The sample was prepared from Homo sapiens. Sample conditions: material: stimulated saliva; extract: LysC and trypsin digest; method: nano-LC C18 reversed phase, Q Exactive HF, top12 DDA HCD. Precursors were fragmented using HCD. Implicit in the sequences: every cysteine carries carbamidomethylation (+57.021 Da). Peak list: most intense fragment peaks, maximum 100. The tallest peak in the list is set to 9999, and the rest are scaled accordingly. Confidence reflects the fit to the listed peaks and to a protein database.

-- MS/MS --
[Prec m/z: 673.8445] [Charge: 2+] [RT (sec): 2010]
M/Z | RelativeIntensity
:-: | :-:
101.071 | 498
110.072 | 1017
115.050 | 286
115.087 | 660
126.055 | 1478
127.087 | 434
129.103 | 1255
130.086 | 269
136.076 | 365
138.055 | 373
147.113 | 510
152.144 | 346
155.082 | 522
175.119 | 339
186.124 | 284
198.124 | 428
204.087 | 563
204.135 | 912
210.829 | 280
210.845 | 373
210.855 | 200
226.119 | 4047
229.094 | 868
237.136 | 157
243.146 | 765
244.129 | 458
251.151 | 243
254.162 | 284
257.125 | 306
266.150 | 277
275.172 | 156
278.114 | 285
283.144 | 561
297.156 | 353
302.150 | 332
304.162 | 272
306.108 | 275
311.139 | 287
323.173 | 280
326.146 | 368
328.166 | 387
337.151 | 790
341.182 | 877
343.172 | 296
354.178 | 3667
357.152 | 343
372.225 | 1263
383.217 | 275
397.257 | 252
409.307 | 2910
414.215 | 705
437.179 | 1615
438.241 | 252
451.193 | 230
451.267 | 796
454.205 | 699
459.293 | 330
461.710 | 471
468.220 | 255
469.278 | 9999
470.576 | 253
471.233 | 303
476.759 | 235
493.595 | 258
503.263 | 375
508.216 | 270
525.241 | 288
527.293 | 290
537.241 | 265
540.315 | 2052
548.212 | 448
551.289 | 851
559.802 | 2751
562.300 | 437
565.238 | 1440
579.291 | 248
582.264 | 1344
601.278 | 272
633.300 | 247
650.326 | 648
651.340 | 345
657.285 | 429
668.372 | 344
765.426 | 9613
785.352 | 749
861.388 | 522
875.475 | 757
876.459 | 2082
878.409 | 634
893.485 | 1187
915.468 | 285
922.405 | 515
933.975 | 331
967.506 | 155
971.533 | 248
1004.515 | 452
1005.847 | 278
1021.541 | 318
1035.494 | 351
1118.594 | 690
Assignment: GGNPQQPQAPPAGK
Confidence: near certain
Other possibilities: nothing close
Chemical formula: C57H91N19O19 | Calculated monoisotopic mass: 1345.6739 Da | Intensity explained: 67% | Protein match: Basic salivary proline-rich protein 4 (PRB4, P10163) | Position in protein: 273-286 | Protein's organism: Homo sapiens | Order taken from the database: none
Explained peaks: immonium Q = 101.07 | b2 = 115.05 | y1-H2O = 129.10 | y1-NH3 = 130.09 | y1 = 147.11 | y2-H2O = 186.12 | internal PQ-CO = 198.12 | y2 = 204.14 | internal PQ = 226.12 | b3 = 229.09 | internal QQ = 257.13 | internal APP = 266.15 | y3 = 275.17 | internal PQA = 297.16 | internal PPAG = 323.17 | b4 = 326.15 | internal PQQ = 354.18 | y4 = 372.23 | y8^2+ = 383.22 | b5-NH3 = 437.18 | b5 = 454.21 | internal NPQQ = 468.22 | y5 = 469.28 | y6 = 540.32 | y11-NH3^2+ = 551.29 | y11^2+ = 559.80 | internal PQAPPA = 562.30 | b6-NH3 = 565.24 | internal PQQPQ = 579.29 | b6 = 582.26 | internal PQQPQA = 650.33 | y7-NH3 = 651.34 | y7 = 668.37 | y8 = 765.43 | b9-NH3 = 861.39 | y9-NH3 = 876.46 | b9 = 878.41 | y9 = 893.49 | y10-NH3 = 1004.52 | y10 = 1021.54 | y11 = 1118.59